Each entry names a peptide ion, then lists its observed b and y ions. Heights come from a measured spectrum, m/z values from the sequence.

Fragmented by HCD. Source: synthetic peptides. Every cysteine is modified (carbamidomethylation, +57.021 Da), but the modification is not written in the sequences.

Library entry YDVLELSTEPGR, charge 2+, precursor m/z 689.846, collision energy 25
175.119	2	y1
232.140	2	y2
279.098	44	b2
329.193	53	y3
378.166	69	b3
458.236	20	y4
491.250	18	b4
501.267	3	y9 2+
550.801	5	y10 2+
559.283	33	y5
620.293	30	b5
646.315	100	y6
733.377	14	b6
759.400	76	y7
820.409	4	b7
888.442	75	y8
1001.526	45	y9
1050.499	2	b9
1100.595	10	y10
1215.622	4	y11

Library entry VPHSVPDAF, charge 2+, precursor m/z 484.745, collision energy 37
166.086	100	y1
197.128	4	b2
237.123	13	y2
334.187	16	b3
421.219	26	b4
449.203	4	y4
520.288	20	b5
732.367	11	b7
803.405	4	b8

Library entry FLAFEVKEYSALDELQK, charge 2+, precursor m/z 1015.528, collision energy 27
147.113	25	y1
261.160	57	b2
275.171	59	y2
332.197	72	b3
388.255	50	y3
479.265	19	b4
517.298	76	y4
608.308	55	b5
632.325	45	y5
662.343	16	y11 2+
707.376	70	b6
711.877	13	y12 2+
745.409	35	y6
757.382	25	b13 2+
776.399	11	y13 2+
816.446	39	y7
821.904	26	b14 2+
835.471	20	b7
849.933	51	y14 2+
878.446	4	b15 2+
885.451	72	y15 2+
903.478	65	y8
941.993	6	y16 2+
942.475	26	b16 2+
964.514	62	b8
1066.542	76	y9
1127.577	44	b9
1195.584	100	y10
1214.609	17	b10
1285.646	13	b11
1323.679	93	y11
1398.730	15	b12
1422.747	42	y12
1551.790	13	y13
1642.800	6	b14
1755.884	6	b15

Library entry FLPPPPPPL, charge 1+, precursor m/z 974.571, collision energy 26
326.207	7	y3
423.260	7	y4
455.265	1	b4
520.313	62	y5
552.318	2	b5
617.366	13	y6
714.419	100	y7

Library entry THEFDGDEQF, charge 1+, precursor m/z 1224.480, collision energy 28
239.114	85	b2
294.145	8	y2
368.156	100	b3
515.225	41	b4
630.252	89	b5
687.273	14	b6
710.263	9	y6
802.300	88	b7
857.331	31	y7
931.343	78	b8
986.374	22	y8
1059.401	99	b9
1123.433	24	y9

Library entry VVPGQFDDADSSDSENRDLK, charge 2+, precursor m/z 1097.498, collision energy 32
199.144	4	b2
260.197	7	y2
645.368	4	y5
726.316	2	y13 2+
861.442	12	y7
921.393	3	y16 2+
949.904	7	y17 2+
976.469	3	y8
998.430	100	y18 2+
1047.964	4	y19 2+
1063.501	5	y9
1150.533	13	y10
1265.560	7	y11
1336.598	10	y12
1451.625	8	y13
1566.651	7	y14
1713.720	5	y15
1898.800	2	y17

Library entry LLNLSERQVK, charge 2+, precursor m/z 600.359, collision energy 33
147.113	21	y1
227.175	32	b2
246.181	5	y2
341.218	31	b3
373.711	1	y6 2+
374.240	3	y3
430.253	6	y7 2+
487.275	38	y8 2+
530.341	11	y4
543.817	37	y9 2+
659.383	10	y5
746.416	63	y6
826.478	4	b7
859.500	35	y7
954.537	11	b8
973.543	100	y8
1053.605	9	b9
1086.627	8	y9

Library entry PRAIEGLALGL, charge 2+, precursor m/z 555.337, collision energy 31
132.102	13	y1
189.123	30	y2
302.207	8	y3
312.677	3	b6 2+
369.219	10	b7 2+
404.737	9	b8 2+
438.282	3	b4
489.790	2	b10 2+
567.325	3	b5
624.346	13	b6
737.430	28	b7
808.468	100	b8
921.552	34	b9
978.573	17	b10

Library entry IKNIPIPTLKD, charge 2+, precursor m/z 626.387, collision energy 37
242.186	49	b2
262.140	28	y2
356.229	47	b3
375.224	11	y3
469.313	8	b4
476.271	4	y4
566.366	7	b5
569.845	3	y10 2+
573.324	100	y5
679.450	3	b6
686.408	4	y6
783.461	40	y7
877.551	3	b8
896.545	6	y8
1010.588	9	y9

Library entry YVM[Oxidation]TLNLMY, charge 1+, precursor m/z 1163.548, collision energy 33
263.139	38	b2
313.122	10	y2
410.174	100	b3
511.222	42	b4
624.306	14	b5
738.349	22	b6
851.433	25	b7
982.474	8	b8

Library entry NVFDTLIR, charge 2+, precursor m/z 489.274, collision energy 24
175.119	3	y1
214.119	42	b2
288.203	2	y2
361.187	5	b3
382.719	2	y6 2+
401.287	2	y3
432.253	2	y7 2+
502.335	11	y4
617.362	18	y5
764.430	100	y6